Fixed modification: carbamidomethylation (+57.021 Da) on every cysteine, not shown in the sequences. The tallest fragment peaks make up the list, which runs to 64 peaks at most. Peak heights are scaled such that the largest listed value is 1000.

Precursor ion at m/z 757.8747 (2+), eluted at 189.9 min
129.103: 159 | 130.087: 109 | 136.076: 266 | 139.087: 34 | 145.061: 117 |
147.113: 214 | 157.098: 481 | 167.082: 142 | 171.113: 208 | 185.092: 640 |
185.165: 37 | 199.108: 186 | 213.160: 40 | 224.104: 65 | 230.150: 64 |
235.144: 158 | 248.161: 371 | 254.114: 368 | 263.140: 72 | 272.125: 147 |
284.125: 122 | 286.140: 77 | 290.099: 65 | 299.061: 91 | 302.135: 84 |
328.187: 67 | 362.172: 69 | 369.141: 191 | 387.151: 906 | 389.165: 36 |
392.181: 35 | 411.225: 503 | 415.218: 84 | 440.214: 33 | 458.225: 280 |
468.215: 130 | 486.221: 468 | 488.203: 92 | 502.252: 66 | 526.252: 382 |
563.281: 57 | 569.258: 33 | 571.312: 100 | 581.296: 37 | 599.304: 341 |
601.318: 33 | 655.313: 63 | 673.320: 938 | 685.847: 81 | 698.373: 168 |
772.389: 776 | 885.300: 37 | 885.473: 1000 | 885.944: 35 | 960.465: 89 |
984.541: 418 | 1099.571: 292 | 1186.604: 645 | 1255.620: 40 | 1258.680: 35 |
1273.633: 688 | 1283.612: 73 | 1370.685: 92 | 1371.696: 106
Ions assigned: 147.113 [y1], 248.161 [y2], 411.225 [y3], 526.252 [y4], 673.320 [y5], 772.389 [y6], 885.473 [y7], 984.541 [y8], 1099.571 [y9], 1186.604 [y10], 1273.633 [y11], 1370.685 [y12], 685.847 [y12^2], 145.061 [b1], 129.103 [y1-H2O], 130.087 [y1-NH3], 230.150 [y2-H2O], 655.313 [y5-H2O], 1255.620 [y11-H2O], 224.104 [b2-H2O], 157.098 [internal-PS-CO], 167.082 [internal-PS-H2O], 185.092 [internal-PS], 185.165 [internal-VL-CO], 213.160 [internal-VL], 254.114 [internal-PSS-H2O], 272.125 [internal-PSS], 284.125 [internal-SDV-H2O], 290.099 [internal-SSD], 302.135 [internal-SDV], 328.187 [internal-DVL], 362.172 [internal-VFD], 387.151 [internal-PSSD], 389.165 [internal-SSDV], 415.218 [internal-SDVL], 486.221 [internal-PSSDV], 599.304 [internal-PSSDVL], 136.076 [Imm-Y], 1371.696 [y12 M+1]
Rank 1: [+43.0058]-TPSSDVLVFDYTK
Certainty: very strong
Calculated mass: 1513.7300 Da
Intensity explained: 83%
Bond coverage: 12 of 12
Residues the ladder does not order: none

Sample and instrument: The origin of the sample is Homo sapiens. The sample: strain: HEK293T; material: cells; method: Q Exactive, data-dependent MS/MS. Protease: trypsin. Peptide fragmentation: HCD.